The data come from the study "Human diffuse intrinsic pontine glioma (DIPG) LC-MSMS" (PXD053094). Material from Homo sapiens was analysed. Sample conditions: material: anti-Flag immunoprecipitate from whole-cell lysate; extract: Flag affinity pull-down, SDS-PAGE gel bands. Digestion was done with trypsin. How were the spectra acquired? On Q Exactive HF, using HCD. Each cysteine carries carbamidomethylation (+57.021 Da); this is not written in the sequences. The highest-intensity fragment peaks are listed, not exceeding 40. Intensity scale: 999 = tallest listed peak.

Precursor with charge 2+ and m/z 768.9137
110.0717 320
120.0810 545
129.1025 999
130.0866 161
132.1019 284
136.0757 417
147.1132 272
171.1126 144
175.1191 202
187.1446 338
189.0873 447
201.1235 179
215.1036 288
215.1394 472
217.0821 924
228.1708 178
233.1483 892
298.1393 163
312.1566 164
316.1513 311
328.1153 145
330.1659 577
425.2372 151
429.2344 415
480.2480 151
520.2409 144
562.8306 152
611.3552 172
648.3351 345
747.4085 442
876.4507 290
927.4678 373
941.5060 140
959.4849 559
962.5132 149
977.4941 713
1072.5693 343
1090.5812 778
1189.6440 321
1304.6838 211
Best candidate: VKEYQVETIVDTL
Confidence in the match: near certain
Calculated mass: 1535.8083 Da | Mass error: +3.0 ppm | Backbone bonds with an ion: 9 of 12 | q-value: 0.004 | Measured neutral mass: 1535.813 Da | Specificity: one end was not made by the enzyme | Order not fixed by the main ion series: V1-K2, E3-Q5
Fragment matches: 132.1019 = y1, 233.1483 = y2, 228.1708 = b2, 648.3351 = b5, 747.4085 = b6, 876.4507 = b7, 977.4941 = b8, 1090.5812 = b9, 1189.6440 = b10, 1304.6838 = b11, 215.1394 = y2-H2O, 330.1659 = y3-H2O, 429.2344 = y4-H2O, 959.4849 = b8-H2O, 480.2480 = b8-H2O^2, 1072.5693 = b9-H2O, 189.0873 = int(DT-CO), 215.1036 = int(VD), 217.0821 = int(DT), 298.1393 = int(VDT-H2O), 316.1513 = int(VDT), 520.2409 = int(EYQV), 136.0757 = imm Y